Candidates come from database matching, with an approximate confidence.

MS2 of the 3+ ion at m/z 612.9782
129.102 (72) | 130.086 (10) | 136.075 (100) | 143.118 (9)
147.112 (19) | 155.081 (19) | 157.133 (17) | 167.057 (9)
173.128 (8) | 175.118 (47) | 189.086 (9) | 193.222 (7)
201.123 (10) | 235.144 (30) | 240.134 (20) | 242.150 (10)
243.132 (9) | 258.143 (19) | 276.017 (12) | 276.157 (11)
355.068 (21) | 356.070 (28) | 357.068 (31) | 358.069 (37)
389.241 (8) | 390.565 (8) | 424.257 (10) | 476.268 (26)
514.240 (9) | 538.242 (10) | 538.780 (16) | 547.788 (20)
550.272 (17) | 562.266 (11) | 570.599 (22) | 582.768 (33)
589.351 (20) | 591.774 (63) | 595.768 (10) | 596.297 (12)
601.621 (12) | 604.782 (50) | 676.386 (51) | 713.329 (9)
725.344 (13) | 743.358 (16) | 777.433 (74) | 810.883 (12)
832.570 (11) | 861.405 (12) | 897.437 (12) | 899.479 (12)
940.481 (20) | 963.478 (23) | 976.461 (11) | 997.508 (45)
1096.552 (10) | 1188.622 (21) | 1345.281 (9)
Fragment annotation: y1 at 147.112; y2 at 276.157; y3 at 389.241; y4 at 476.268; y5 at 589.351; y6 at 676.386; y7 at 777.433; y8 at 940.481; y9 at 997.508; y10(2+) at 547.788; b2 at 258.143; b7 at 743.358; b9 at 897.437; y1-H2O at 129.102; y1-NH3 at 130.086; y10-H2O(2+) at 538.780; b2-H2O at 240.134; b4-H2O at 424.257; b7-H2O at 725.344; imm(Y) at 136.075
Best candidate: EKAIDEGPGYTSISLEK [very high]
Mass error: -1.4 ppm | Backbone bonds with an ion: 11 of 16 | Source protein: Ferrichrome ABC transporter ferrichrome-binding lipoprotein (BATR1942_14595, A0ABM5M103) | Location: 231-247 | Species: Bacillus atrophaeus | Observed mass: 1835.913 Da

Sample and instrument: The sample material stems from Bacillus atrophaeus ATCC 9372. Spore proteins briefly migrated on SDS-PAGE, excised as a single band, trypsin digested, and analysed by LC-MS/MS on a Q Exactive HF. Conditions of this sample: strain: ATCC 9372; material: spores; extract: SDS-PAGE single band, trypsin digest. Protease used: trypsin. The mass spectrometer was Q Exactive HF.